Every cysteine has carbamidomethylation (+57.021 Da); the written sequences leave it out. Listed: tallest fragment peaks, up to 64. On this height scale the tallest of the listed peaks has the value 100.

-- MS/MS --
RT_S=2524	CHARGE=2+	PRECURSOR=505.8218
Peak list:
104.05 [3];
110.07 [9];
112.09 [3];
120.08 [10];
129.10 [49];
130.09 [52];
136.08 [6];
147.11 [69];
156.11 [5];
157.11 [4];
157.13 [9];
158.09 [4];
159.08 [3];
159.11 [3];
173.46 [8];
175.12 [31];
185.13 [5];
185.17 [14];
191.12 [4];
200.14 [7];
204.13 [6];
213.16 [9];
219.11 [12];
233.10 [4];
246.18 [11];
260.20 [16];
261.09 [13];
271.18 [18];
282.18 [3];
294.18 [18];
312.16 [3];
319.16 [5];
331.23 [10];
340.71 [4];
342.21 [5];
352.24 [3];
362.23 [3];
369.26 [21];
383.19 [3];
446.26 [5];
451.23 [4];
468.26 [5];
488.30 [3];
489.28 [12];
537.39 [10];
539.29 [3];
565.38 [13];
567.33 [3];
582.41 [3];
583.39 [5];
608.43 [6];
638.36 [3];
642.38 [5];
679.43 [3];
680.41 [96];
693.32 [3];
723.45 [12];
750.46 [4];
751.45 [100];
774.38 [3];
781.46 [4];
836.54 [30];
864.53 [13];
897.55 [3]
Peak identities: 147.11: y1 +K; 260.20: y2 +I; 331.23: y3 +A; 446.26: y4 +N[+0.9840]; 642.38: y6 +PV; 897.55: y8 +VR; 213.16: b2 +IV; 369.26: b3 +R; 565.38: b5 +PV; 680.41: b6 +N[+0.9840]; 340.71: b6^2+; 751.45: b7 +A; 864.53: b8 +I; 129.10: y1-H2O; 130.09: y1-NH3; 781.46: y7-NH3; 352.24: b3-NH3; 185.17: a2; 537.39: a5; 723.45: a7; 836.54: a8; 157.13: internal AI-CO; 185.13: internal AI; 312.16: internal PVN[+0.9840]; 383.19: internal PVN[+0.9840]A; 468.26: internal RPVN[+0.9840]; 112.09: imm R-NH3
Candidates, best first: {"IVRPVN[+0.9840]AIK": "secure, 99%"}
PTMs: deamidation on N6; Formula: C46H83N13O12; Intensity explained: 69%; Bond coverage: 7 of 8; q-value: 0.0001; Source protein: Pyruvate synthase (nifJ, D5RD18); Location: 650-658; Taxon: Fusobacterium nucleatum; Neutral mass: 1009.629 Da

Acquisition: Source organism: Fusobacterium nucleatum subsp. nucleatum ATCC 23726. Experimental condition: strain: ATCC 23726; material: cells; genome: NZ_CP028109.1. Enzyme: trypsin. For these measurements the instrument was Orbitrap Fusion and fragmentation was done by HCD.